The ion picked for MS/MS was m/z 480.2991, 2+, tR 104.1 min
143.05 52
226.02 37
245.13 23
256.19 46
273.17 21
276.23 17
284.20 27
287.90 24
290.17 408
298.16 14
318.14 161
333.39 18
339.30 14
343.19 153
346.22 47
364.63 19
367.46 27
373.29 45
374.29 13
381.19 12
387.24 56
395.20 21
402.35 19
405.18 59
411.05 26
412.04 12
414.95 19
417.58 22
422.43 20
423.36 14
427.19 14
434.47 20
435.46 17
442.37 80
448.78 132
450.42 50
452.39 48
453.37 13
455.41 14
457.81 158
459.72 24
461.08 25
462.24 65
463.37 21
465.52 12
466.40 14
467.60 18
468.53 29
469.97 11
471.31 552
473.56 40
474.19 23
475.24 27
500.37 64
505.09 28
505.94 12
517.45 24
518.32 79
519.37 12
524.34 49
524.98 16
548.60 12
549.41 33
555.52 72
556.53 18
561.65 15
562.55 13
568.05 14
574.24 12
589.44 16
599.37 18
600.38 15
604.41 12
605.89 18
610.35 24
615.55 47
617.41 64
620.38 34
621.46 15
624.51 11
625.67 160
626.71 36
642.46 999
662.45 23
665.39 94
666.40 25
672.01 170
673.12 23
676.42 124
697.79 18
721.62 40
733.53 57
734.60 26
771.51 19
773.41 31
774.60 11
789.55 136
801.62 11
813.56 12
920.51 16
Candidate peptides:
* (cam)-LFSIVPVK	0.75
Assignments: 290.17 is a2, 318.14 is b2, 343.19 is y3, 387.24 is b3-H2O, 405.18 is b3, 442.37 is y4, 471.31 is precursor-H2O++, 500.37 is b4-H2O, 518.32 is b4, 519.37 is b4 13C, 555.52 is y5, 556.53 is y5 13C, 617.41 is b5, 642.46 is y6, 789.55 is y7

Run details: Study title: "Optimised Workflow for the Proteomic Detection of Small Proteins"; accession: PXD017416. The material is from Bacillus subtilis subsp. subtilis str. 168. The peptides result from digestion with trypsin. Fragmentation method: CID. MS2 resolution: low (0.5 m/z tolerance).